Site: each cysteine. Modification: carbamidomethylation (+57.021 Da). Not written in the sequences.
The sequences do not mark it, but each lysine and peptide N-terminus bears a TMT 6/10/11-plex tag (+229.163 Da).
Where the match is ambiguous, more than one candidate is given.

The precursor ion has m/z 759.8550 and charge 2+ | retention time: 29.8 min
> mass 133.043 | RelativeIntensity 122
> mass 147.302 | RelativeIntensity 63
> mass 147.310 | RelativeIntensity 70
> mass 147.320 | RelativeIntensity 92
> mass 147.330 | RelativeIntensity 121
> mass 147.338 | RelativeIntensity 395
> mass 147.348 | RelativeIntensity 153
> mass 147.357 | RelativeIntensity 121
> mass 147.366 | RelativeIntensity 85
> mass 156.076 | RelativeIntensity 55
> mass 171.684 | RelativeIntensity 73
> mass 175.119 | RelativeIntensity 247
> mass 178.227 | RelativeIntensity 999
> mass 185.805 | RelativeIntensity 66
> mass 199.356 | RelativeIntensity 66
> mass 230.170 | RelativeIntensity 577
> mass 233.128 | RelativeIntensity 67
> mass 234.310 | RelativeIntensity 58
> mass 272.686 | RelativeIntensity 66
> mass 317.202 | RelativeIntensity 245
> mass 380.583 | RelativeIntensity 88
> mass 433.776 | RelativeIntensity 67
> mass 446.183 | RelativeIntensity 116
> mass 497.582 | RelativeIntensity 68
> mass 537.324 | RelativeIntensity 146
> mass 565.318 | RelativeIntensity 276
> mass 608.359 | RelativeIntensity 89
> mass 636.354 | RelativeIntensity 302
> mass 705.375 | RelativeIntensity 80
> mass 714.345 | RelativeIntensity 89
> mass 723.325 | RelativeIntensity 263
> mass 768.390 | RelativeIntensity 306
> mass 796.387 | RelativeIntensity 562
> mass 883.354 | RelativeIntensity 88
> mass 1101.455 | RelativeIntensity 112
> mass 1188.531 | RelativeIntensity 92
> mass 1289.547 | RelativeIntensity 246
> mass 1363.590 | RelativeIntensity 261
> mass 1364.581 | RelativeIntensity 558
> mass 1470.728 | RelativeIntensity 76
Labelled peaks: {"230.170": "cleaved tag", "796.387": "b(5)", "768.390": "a(5)", "636.354": "b(4)", "565.318": "b(3)", "723.325": "y(6)", "175.119": "y(1)", "317.202": "b(1)", "537.324": "a(3)", "133.043": "immonium C(cam)", "446.183": "y(4)-NH3", "1101.455": "y(9)", "608.359": "a(4)", "883.354": "y(7)"}
Proposed peptides:
1) STFACPYCGAR (99%)
PTMs: only the fixed ones | Chemical formula: C62[13C]4H100N17[15N]O19S2 | Theoretical neutral mass: 1517.6958 Da

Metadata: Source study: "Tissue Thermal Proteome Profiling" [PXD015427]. organism=Rattus norvegicus. enzyme=trypsin. Spectra were recorded on Q Exactive using HCD fragmentation.